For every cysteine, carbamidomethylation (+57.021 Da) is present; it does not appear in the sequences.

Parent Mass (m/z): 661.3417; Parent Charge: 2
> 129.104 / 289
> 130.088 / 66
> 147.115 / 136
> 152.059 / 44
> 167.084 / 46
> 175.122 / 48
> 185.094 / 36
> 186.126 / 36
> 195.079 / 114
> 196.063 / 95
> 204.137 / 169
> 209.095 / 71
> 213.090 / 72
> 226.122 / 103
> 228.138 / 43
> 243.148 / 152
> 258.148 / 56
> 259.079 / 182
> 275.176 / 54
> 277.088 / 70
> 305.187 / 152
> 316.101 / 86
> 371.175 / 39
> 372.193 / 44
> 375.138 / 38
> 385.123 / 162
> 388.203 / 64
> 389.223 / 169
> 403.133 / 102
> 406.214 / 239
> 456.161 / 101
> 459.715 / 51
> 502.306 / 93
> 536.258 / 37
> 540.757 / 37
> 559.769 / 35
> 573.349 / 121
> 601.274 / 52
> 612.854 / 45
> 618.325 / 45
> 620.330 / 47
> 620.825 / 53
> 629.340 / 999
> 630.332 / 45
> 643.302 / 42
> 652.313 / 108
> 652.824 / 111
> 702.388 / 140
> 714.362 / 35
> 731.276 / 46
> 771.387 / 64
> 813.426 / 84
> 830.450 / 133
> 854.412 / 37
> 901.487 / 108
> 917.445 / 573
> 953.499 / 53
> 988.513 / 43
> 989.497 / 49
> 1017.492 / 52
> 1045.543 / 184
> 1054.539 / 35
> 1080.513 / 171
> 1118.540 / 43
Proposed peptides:
  RGSNGELGM[Oxidation]VTGK	confident, 99%
Chemical formula: C52H92N18O20S
Calculated mass: 1320.6456 Da
Precursor mass error: +17.6 ppm
Matched intensity: 35%
Bond coverage: 7 of 12
Order taken from the database: R1-E6
Annotated peaks:
mz,ion
129.104,y1-H2O
130.088,y1-NH3
147.115,y1
186.126,y2-H2O
204.137,y2
305.187,y3
459.715,b9(2+)
559.769,b11(2+)
601.274,b6
629.340,p-CH4SO(2+)
652.824,p-NH3(2+)
714.362,b7
771.387,b8
953.499,b10-CH4SO
989.497,a10
1017.492,b10
1054.539,b11-CH4SO
1118.540,b11
Further peaks fit a co-eluting peptide: EM[Oxidation]GSAQEALNQK, 2+, precursor 661.32. Ions: y2 275.176, b2 277.088, y4 502.306, y6 702.388, y7 830.450, y8 901.487, y9 988.513, y10 1045.543

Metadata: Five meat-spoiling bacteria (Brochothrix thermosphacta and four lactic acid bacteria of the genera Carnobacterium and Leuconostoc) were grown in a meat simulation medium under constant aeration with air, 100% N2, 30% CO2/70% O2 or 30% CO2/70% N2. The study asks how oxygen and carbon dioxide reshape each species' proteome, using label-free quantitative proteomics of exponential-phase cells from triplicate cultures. Conditions of this sample: material: bacterial cells; medium: meat simulation medium; time: exponential growth phase. Digested with trypsin. Fragmentation: HCD; instrument: Q Exactive HF-X.